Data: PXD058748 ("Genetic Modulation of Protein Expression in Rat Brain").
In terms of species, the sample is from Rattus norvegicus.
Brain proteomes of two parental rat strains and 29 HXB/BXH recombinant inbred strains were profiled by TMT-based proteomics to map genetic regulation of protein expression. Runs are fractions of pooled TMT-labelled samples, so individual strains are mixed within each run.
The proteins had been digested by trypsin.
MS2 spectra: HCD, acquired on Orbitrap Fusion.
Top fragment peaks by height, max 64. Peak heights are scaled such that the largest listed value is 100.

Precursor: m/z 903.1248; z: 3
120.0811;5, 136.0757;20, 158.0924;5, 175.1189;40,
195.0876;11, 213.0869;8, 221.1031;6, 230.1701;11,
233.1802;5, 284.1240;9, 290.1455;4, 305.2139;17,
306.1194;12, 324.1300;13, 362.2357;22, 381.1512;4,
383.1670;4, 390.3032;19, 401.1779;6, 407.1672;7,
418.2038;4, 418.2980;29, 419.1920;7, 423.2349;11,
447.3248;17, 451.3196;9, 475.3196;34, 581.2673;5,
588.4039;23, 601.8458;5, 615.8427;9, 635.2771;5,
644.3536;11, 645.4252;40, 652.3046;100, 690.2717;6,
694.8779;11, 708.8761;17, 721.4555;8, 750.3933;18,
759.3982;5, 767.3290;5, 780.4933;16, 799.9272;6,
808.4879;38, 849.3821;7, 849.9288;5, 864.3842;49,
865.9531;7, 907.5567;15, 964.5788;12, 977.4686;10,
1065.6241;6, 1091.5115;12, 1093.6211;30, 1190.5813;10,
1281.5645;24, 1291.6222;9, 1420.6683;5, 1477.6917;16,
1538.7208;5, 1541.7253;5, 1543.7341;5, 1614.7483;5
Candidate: (+304.21)-GIIGYVGEHGETVNIPDAYQDR - secure
Modifications: a TMTpro tag on the N-terminus | Molecular formula: C113[13C]7H184N30[15N]2O39 | Theoretical neutral mass: 2706.3574 Da | Share of listed intensity explained: 79% | Precursor neutral mass: 2706.353 Da
Peak labels: 136.0757 (immonium Y), 158.0924 (y1-17), 175.1189 (y1), 195.0876 (internal HG), 213.0869 (internal PD), 284.1240 (internal PDA), 290.1455 (y2), 305.2139 (whole tag), 306.1194 (internal GEH-18), 324.1300 (internal GEH), 362.2357 (b1), 381.1512 (internal GEHG), 401.1779 (y3-17), 418.2038 (y3), 447.3248 (a2), 475.3196 (b2), 581.2673 (y4), 588.4039 (b3), 615.8427 (b9^2), 635.2771 (y5-17), 644.3536 (b10^2), 645.4252 (b4), 652.3046 (y5), 690.2717 (internal PDAYQD), 708.8761 (b11^2), 750.3933 (b12-18^2), 759.3982 (b12^2), 767.3290 (y6), 780.4933 (a5), 799.9272 (b13-18^2), 808.4879 (b5), 864.3842 (y7), 865.9531 (b14^2), 907.5567 (b6), 964.5788 (b7), 977.4686 (y8), 1065.6241 (a8), 1091.5115 (y9), 1093.6211 (b8), 1190.5813 (y10), 1291.6222 (y11), 1420.6683 (y12), 1477.6917 (y13), 1614.7483 (y14)